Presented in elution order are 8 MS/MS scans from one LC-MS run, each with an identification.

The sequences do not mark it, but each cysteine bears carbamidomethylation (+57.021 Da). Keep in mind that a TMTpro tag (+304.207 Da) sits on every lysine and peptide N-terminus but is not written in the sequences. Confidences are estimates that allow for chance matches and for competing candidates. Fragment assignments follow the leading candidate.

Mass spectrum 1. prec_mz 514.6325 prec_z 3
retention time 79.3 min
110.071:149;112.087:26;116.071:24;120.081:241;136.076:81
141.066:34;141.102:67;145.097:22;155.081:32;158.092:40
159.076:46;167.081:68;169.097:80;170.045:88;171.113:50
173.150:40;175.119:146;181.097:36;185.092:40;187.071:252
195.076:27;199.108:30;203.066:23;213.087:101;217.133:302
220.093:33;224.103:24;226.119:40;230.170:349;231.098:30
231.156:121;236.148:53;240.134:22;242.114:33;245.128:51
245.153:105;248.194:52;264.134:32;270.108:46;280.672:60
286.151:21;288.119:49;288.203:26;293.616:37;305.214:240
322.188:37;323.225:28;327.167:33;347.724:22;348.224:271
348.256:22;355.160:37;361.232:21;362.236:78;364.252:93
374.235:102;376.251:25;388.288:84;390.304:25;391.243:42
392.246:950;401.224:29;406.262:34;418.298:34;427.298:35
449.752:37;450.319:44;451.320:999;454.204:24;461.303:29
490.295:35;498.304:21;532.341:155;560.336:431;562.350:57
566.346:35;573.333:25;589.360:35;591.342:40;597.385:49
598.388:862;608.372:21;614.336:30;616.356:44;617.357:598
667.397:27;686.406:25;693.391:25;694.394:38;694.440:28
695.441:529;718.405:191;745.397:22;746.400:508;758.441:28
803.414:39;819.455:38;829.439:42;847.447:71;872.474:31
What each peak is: 451.320 -> y1+, 598.388 -> y2+, 695.441 -> y3+, 348.224 -> y3++, 392.246 -> b1+, 560.336 -> b3+, 617.357 -> b4+, 746.400 -> b5+, 847.447 -> b6+, 829.439 -> b6-H2O+, 364.252 -> a1+, 461.303 -> a2+, 532.341 -> a3+, 589.360 -> a4+, 718.405 -> a5+, 819.455 -> a6+, 141.102 -> int. PA-CO, 159.076 -> int. GE-CO, 169.097 -> int. PA, 171.113 -> int. TP-CO, 181.097 -> int. TP-H2O, 187.071 -> int. GE, 199.108 -> int. TP, 213.087 -> int. ET-H2O, 217.133 -> int. PF-CO, 226.119 -> int. PAG, 231.098 -> int. ET, 245.128 -> int. PF, 270.108 -> int. GET-H2O, 288.119 -> int. GET, 355.160 -> int. PAGE, 120.081 -> Imm-F, 305.214 -> tag ion
Peptide matches:
  SPAGETPFK	near certain
Elemental formula: C58[13C]14H114N12[15N]4O20
Protein: Protein O-glucosyltransferase 3 (POGLUT3, Q7Z4H8)
Protein's organism: Homo sapiens
Order not shown by the fragments: P2-A3

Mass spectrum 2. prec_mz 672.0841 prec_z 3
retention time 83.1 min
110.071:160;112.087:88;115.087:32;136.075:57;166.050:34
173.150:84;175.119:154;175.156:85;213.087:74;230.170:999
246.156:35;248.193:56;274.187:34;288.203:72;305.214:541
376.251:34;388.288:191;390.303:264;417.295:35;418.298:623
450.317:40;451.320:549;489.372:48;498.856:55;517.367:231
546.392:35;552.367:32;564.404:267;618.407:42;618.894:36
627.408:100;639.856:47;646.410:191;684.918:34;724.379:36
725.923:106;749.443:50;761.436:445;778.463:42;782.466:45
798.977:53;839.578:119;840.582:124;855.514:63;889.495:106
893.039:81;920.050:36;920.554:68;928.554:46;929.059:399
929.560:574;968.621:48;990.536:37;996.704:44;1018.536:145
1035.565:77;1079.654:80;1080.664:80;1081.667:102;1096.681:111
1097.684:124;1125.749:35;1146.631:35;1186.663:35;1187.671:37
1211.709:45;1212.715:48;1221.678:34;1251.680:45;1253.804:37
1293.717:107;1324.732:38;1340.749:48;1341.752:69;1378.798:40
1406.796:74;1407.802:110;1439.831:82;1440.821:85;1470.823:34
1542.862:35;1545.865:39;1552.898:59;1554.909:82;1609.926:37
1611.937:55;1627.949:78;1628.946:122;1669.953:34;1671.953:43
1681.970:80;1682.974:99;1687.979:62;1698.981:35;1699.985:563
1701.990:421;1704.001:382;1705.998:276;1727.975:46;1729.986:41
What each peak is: 451.320 -> y1+, 564.404 -> y2+, 996.704 -> y3+, 498.856 -> y3++, 1125.749 -> y4+, 1253.804 -> y5+, 627.408 -> y5++, 684.918 -> y6++, 749.443 -> y7++, 798.977 -> y8++, 418.298 -> b1+, 517.367 -> b2+, 646.410 -> b3+, 761.436 -> b4+, 889.495 -> b5+, 1018.536 -> b6+, 725.923 -> b7++, 782.466 -> b8++, 546.392 -> y2-H2O+, 618.894 -> y5-NH3++, 390.303 -> a1+, 489.372 -> a2+, 990.536 -> a6+, 305.214 -> tag ion
Peptide matches:
  LVEDQEKLK	near certain
Elemental formula: C72[13C]21H159N15[15N]6O26
Protein: B-cell receptor-associated protein 29 (BCAP29, Q9UHQ4)
Protein's organism: Homo sapiens
Order not shown by the fragments: none

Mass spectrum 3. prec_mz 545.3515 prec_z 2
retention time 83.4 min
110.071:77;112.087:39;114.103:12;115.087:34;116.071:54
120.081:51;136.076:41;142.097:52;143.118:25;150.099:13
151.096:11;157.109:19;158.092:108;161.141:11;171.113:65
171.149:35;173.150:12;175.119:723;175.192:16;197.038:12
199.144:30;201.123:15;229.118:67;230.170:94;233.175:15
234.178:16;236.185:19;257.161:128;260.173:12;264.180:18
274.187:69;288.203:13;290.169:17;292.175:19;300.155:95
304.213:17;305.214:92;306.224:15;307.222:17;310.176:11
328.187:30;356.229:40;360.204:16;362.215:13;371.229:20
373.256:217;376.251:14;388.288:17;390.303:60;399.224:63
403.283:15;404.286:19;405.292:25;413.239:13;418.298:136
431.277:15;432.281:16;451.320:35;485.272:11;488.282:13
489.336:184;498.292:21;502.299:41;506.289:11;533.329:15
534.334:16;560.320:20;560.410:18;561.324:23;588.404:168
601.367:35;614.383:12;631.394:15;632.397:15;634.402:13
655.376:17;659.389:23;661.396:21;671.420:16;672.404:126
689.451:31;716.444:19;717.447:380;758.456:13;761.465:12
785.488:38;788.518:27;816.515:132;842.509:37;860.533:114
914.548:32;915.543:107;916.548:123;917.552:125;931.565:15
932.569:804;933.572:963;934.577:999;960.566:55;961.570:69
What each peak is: 175.119 -> y1+, 274.187 -> y2+, 373.256 -> y3+, 502.299 -> y4+, 601.367 -> y5+, 672.404 -> y6+, 418.298 -> b1+, 489.336 -> b2+, 588.404 -> b3+, 717.447 -> b4+, 816.515 -> b5+, 157.109 -> y1-H2O+, 158.092 -> y1-NH3+, 257.161 -> y2-NH3+, 356.229 -> y3-NH3+, 485.272 -> y4-NH3+, 655.376 -> y6-NH3+, 390.303 -> a1+, 560.410 -> a3+, 689.451 -> a4+, 788.518 -> a5+, 300.155 -> int. AVE, 310.176 -> int. VEV-H2O, 328.187 -> int. VEV, 399.224 -> int. AVEV, 112.087 -> Imm-R-NH3, 305.214 -> tag ion
Peptide matches:
  IAVEVVR	near certain
Elemental formula: C43[13C]7H89N11[15N]2O13
Protein: Iron-sulfur cluster transfer protein NUBPL (NUBPL, Q8TB37)
Protein's organism: Homo sapiens
Order not shown by the fragments: none

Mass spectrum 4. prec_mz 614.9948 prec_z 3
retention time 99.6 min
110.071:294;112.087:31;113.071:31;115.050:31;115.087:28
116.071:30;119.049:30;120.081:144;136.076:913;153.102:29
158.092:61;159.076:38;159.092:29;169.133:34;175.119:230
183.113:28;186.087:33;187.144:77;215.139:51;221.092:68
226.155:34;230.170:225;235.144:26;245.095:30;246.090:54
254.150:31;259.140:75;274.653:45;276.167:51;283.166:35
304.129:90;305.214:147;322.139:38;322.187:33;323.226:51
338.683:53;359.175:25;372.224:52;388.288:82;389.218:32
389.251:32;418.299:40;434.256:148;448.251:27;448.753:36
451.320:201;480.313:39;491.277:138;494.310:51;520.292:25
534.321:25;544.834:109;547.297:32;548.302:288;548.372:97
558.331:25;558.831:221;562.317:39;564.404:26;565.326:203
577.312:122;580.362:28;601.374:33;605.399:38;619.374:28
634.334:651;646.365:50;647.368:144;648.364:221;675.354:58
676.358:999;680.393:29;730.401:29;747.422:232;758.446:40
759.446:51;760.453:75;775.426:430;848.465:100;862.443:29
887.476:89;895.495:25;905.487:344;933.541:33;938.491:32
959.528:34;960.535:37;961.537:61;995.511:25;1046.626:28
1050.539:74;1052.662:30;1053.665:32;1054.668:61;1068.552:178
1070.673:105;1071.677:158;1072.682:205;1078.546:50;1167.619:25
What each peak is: 175.119 -> y1+, 276.167 -> y2+, 389.251 -> y3+, 520.292 -> y4+, 577.312 -> y5+, 634.334 -> y6+, 747.422 -> y7+, 848.465 -> y8+, 905.487 -> y9+, 1068.552 -> y10+, 1167.619 -> y11+, 434.256 -> b1+, 491.277 -> b2+, 548.302 -> b3+, 676.358 -> b4+, 775.426 -> b5+, 938.491 -> b6+, 995.511 -> b7+, 158.092 -> y1-NH3+, 259.140 -> y2-NH3+, 372.224 -> y3-NH3+, 887.476 -> y9-H2O+, 1050.539 -> y10-H2O+, 1078.546 -> b8-H2O+, 648.364 -> a4+, 115.050 -> int. GG, 159.076 -> int. GT, 186.087 -> int. GQ, 187.144 -> int. TL-CO, 215.139 -> int. TL, 221.092 -> int. YG, 246.090 -> int. GGM, 304.129 -> int. YGT-H2O, 322.139 -> int. YGT, 359.175 -> int. LGGM, 112.087 -> Imm-R-NH3, 136.076 -> Imm-Y, 305.214 -> tag ion
Peptide matches:
  EGGQVYGTLGGMLTR	near certain
Elemental formula: C73[13C]7H132N20[15N]2O25S
Protein: Proteasome subunit beta type-9 (PSMB9, P28065)
Protein's organism: Homo sapiens
Order not shown by the fragments: none

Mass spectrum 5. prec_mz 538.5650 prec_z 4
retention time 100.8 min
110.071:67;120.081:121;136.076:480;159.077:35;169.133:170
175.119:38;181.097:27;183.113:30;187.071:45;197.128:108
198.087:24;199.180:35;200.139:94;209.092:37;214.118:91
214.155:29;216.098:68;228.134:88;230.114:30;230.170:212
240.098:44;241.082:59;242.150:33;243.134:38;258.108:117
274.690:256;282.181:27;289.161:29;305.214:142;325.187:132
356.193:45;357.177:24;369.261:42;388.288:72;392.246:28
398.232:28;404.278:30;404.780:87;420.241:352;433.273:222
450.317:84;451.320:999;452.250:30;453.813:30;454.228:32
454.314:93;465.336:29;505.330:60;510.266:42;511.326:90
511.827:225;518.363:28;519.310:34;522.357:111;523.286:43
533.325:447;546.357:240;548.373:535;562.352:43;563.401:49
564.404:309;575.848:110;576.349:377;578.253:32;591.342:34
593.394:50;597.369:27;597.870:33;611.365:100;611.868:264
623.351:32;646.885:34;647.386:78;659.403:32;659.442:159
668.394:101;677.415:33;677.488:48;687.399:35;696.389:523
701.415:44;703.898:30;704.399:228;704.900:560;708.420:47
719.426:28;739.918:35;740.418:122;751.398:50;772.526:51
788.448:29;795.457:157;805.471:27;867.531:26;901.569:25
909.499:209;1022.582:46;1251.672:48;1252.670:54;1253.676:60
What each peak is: 451.320 -> y1+, 548.373 -> y2+, 274.690 -> y2++, 677.415 -> y3+, 805.471 -> y4+, 420.241 -> b1+, 533.325 -> b2+, 696.389 -> b3+, 795.457 -> b4+, 909.499 -> b5+, 1022.582 -> b6+, 659.403 -> y3-H2O+, 788.448 -> y4-NH3+, 719.426 -> y10-H2O++, 392.246 -> a1+, 505.330 -> a2+, 668.394 -> a3+, 325.187 -> int. QPV, 356.193 -> int. NIQ, 357.177 -> int. VQE, 454.228 -> int. PVQE, 136.076 -> Imm-Y, 305.214 -> tag ion
Peptide matches:
  DLYVNIQPVQEPK	near certain
Elemental formula: C86[13C]14H161N19[15N]4O28
Protein: RNA 3'-terminal phosphate cyclase (RTCA, O00442)
Protein's organism: Homo sapiens
Order not shown by the fragments: Q7-V9

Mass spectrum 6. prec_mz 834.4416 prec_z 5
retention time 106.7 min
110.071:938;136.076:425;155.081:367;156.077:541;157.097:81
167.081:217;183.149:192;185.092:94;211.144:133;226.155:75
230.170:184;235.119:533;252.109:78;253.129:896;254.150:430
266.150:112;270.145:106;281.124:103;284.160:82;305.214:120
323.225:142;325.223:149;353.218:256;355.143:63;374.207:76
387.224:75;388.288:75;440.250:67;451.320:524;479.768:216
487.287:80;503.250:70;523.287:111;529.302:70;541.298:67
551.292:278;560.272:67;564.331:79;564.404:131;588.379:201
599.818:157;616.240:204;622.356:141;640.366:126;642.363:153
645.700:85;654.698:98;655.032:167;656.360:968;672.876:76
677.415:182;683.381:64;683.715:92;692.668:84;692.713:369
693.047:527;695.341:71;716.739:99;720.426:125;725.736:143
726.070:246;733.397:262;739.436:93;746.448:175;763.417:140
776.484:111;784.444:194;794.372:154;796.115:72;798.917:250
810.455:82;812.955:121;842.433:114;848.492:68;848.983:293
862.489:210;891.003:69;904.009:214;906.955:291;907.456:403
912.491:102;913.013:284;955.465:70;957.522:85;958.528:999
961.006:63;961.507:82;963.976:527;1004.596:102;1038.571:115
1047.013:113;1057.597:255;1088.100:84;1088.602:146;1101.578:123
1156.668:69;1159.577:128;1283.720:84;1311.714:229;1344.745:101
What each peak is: 451.320 -> y1+, 588.379 -> y2+, 746.448 -> y4+, 958.528 -> y6+, 479.768 -> y6++, 1057.597 -> y7+, 529.302 -> y7++, 1156.668 -> y8+, 1344.745 -> y10+, 672.876 -> y10++, 848.983 -> y14++, 810.455 -> b4+, 1101.578 -> b6+, 551.292 -> b6++, 599.818 -> b7++, 1311.714 -> b8+, 656.360 -> b8++, 733.397 -> b10++, 798.917 -> b11++, 842.433 -> b12++, 906.955 -> b13++, 963.976 -> b14++, 677.415 -> b3-H2O+, 955.465 -> b14-NH3++, 1047.013 -> b16-H2O++, 1283.720 -> a8+, 155.081 -> int. PG, 157.097 -> int. GV, 167.081 -> int. PS-H2O, 183.149 -> int. PL-CO, 185.092 -> int. PS, 211.144 -> int. PL, 235.119 -> int. PH, 254.150 -> int. VPG, 266.150 -> int. PSV-H2O, 284.160 -> int. PSV, 353.218 -> int. VPGV, 387.224 -> int. VVST, 440.250 -> int. PGVVS, 541.298 -> int. PGVVST, 616.240 -> int. PGMSEN, 110.071 -> Imm-H, 136.076 -> Imm-Y, 305.214 -> tag ion, 907.456 -> b13++ isotope
Peptide matches:
  RPHDYQPLPGMSENPSVYVPGVVSTVVPDSAHK	near certain
Elemental formula: C174[13C]14H293N45[15N]4O55S
Protein: Splicing factor U2AF 65 kDa subunit (U2AF2, P26368)
Protein's organism: Homo sapiens
Order not shown by the fragments: R1-D4, Y5-Q6, P9-G10, P15-V19, P20-V23, S24-T25, P28-D29, S30-A31

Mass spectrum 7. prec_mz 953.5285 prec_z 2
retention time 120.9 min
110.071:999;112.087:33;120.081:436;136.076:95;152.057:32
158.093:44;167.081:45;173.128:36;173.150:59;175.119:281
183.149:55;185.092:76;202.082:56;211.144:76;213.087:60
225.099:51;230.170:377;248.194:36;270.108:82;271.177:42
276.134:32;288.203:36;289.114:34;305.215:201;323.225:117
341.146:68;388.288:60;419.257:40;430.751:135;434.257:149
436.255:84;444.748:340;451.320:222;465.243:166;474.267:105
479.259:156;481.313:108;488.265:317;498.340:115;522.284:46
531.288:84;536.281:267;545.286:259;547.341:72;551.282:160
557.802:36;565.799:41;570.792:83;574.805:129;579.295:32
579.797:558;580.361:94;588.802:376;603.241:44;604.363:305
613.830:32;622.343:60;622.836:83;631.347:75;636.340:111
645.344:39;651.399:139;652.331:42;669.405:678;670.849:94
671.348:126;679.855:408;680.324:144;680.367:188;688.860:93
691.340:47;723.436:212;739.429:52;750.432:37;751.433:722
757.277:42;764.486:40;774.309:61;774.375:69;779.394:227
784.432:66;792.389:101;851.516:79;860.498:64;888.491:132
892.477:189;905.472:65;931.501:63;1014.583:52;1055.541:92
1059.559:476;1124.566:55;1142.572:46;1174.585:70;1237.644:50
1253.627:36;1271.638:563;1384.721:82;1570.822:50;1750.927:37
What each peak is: 451.320 -> y1+, 580.361 -> y2+, 651.399 -> y3+, 764.486 -> y4+, 851.516 -> y5+, 1014.583 -> y6+, 436.255 -> b1+, 551.282 -> b2+, 680.324 -> b3+, 779.394 -> b4+, 892.477 -> b5+, 1055.541 -> b6+, 1142.572 -> b7+, 1124.566 -> b7-H2O+, 1237.644 -> b8-H2O+, 652.331 -> a3+, 136.076 -> Imm-Y, 305.215 -> tag ion
Peptide matches:
  MDEVLYSIAEK	very likely
Elemental formula: C73[13C]14H142N14[15N]4O26S
Protein: Thioredoxin-like protein 4A (TXNL4A, P83876)
Protein's organism: Homo sapiens
Order not shown by the fragments: none
Looks chimeric with: ELGFHSNSISVIPDGAFDGNPLLR, 3+, precursor 953.84. Ions: 175.119 -> y1+, 288.203 -> y2+, 498.340 -> y4+, 547.341 -> b2+, 604.363 -> b3+, 669.405 -> y6+, 751.433 -> b4+, 784.432 -> y7+, 888.491 -> b5+, 931.501 -> y8+, 1059.559 -> y10+, 1174.585 -> y11+, 1271.638 -> y12+, 1384.721 -> y13+, 1570.822 -> y15+

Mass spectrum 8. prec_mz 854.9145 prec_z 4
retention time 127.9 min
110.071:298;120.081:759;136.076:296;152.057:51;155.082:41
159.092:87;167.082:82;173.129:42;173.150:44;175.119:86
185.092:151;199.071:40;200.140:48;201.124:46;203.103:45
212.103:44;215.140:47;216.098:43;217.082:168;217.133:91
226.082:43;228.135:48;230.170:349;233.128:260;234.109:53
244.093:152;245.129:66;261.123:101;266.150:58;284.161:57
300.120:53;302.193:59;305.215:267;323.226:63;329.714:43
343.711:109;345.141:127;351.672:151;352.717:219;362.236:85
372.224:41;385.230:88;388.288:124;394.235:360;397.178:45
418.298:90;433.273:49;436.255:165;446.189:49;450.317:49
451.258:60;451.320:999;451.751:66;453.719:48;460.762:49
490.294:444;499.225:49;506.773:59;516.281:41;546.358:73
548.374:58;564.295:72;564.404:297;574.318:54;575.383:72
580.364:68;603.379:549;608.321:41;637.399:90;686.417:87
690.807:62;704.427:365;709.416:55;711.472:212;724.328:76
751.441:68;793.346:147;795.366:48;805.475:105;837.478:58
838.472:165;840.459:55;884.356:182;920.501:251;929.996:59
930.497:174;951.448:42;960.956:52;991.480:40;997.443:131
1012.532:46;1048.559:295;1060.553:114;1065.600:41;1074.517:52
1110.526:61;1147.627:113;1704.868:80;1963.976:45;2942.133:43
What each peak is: 451.320 -> y1+, 637.399 -> y2+, 751.441 -> y3+, 838.472 -> y4+, 1065.600 -> y6+, 362.236 -> b1+, 564.295 -> b3+, 724.328 -> b4+, 884.356 -> b5+, 997.443 -> b6+, 1110.526 -> b7+, 120.081 -> Imm-F, 159.092 -> Imm-W, 305.215 -> tag ion
Peptide matches:
  GSDCCLLTFSVDDSQSFQNLSNWK	very likely
Elemental formula: C135[13C]14H228N34[15N]4O49S2
Protein: Ras-related protein Rab-9A (RAB9A, P51151)
Protein's organism: Homo sapiens
Order not shown by the fragments: S2-D3, T8-Q18, N19-L20

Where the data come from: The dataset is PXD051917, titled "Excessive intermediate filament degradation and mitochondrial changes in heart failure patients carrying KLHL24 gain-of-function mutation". The sample was taken from Homo sapiens. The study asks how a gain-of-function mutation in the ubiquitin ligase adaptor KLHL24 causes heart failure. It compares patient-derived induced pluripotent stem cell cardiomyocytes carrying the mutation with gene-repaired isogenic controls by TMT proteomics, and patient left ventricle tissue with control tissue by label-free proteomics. The sample was digested using trypsin. Fragment spectra were generated by HCD and measured on Orbitrap Exploris 480.